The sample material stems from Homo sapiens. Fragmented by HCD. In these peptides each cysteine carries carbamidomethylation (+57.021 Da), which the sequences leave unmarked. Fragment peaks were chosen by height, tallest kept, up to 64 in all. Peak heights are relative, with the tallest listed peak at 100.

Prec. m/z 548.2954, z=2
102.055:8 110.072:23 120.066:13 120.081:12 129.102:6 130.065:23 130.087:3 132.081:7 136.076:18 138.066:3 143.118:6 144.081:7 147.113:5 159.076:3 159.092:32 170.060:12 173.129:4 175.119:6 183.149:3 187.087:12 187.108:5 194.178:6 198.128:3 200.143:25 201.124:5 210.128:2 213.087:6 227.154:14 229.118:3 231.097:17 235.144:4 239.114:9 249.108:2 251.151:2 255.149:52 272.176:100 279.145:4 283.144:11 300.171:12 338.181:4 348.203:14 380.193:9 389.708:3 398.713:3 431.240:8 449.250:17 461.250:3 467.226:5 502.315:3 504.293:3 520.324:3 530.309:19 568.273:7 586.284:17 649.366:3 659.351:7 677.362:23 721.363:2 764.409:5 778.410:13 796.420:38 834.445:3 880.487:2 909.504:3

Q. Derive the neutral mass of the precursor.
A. Mass (neutral) 1094.576 Da, computed as (m/z − 1.00728) × 2.

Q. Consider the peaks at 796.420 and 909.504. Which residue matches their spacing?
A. The interval measures 113.084 and matches leucine or isoleucine (L/I), residue mass 113.084.

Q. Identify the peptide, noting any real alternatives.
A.
#1 WLPIHTVET (prob. 99%)

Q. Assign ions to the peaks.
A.
- 102.055: y1-H2O
- 110.072: imm H
- 120.066: y1
- 159.092: imm W
- 173.129: int(TV-CO)
- 201.124: int(TV)
- 229.118: int(VE)
- 231.097: y2-H2O
- 239.114: int(HT)
- 249.108: y2
- 251.151: int(IH)
- 272.176: a2
- 300.171: b2
- 338.181: int(HTV)
- 348.203: int(PIH)
- 389.708: y7-H2O^2
- 398.713: y7^2
- 449.250: int(PIHT)
- 467.226: int(HTVE)
- 568.273: y5-H2O
- 586.284: y5
- 677.362: int(PIHTVE)
- 778.410: y7-H2O
- 796.420: y7
- 909.504: y8

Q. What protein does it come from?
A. Ubiquitin-conjugating enzyme E2 G1 (UBE2G1, P62253), residues 111 to 119.